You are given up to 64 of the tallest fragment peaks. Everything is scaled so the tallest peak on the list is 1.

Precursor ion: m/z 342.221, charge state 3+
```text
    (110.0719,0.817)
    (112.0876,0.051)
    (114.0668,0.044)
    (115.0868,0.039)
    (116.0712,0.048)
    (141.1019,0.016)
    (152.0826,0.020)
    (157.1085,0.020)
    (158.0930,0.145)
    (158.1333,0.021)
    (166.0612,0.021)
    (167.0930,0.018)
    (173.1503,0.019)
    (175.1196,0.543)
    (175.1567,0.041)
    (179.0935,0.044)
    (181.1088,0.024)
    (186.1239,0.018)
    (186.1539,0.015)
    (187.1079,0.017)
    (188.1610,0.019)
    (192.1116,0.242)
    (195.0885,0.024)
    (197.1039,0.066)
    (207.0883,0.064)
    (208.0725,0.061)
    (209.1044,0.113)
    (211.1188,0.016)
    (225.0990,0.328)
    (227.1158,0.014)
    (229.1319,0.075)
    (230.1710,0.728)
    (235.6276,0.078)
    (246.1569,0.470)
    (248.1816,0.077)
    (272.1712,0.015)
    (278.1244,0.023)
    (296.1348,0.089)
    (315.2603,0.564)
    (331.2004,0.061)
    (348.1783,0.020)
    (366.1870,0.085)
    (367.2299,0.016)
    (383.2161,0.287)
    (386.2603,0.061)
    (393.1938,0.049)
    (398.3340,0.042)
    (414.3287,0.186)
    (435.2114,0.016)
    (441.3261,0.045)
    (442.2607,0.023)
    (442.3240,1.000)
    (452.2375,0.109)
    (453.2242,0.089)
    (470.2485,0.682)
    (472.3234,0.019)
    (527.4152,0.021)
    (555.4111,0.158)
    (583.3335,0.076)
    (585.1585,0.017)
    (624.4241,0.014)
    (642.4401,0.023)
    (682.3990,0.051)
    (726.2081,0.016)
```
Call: (tmt)-IVISHAR - very high, 99%
Molecular formula: C43[13C]4H82N13[15N]O11
Calculated mass: 1023.6392 Da
Share of listed intensity explained: 88%
Cleavages seen: 6 of 6
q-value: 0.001
Precursor neutral mass: 1023.641 Da
Residues whose order the peaks leave open: none
Peaks accounted for: 110.0719 is immonium H | 112.0876 is immonium R-NH3 | 157.1085 is y1-H2O | 158.0930 is y1-NH3 | 175.1196 is y1 | 181.1088 is HA-CO internal | 192.1116 is y3(2+) | 197.1039 is SH-CO internal | 207.0883 is SH-H2O internal | 209.1044 is HA internal | 225.0990 is SH internal | 227.1158 is y4-NH3(2+) | 229.1319 is y2-NH3 | 230.1710 is intact tag | 235.6276 is y4(2+) | 246.1569 is y2 | 278.1244 is SHA-H2O internal | 296.1348 is SHA internal | 315.2603 is a1 | 366.1870 is y3-NH3 | 383.2161 is y3 | 414.3287 is a2 | 442.3240 is b2 | 452.2375 is y4-H2O | 453.2242 is y4-NH3 | 470.2485 is y4 | 527.4152 is a3 | 555.4111 is b3 | 583.3335 is y5 | 624.4241 is b4-H2O | 642.4401 is b4 | 682.3990 is y6

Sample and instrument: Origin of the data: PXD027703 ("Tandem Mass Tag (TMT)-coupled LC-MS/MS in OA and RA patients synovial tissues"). Derived from Homo sapiens. The sample: run type: fraction series; material: synovial tissue; mixed groups: rheumatoid arthritis pools and osteoarthritis pools; extract: high pH reversed-phase peptide fraction. Digest: trypsin. The instrument was Q Exactive, and the fragmentation method was HCD.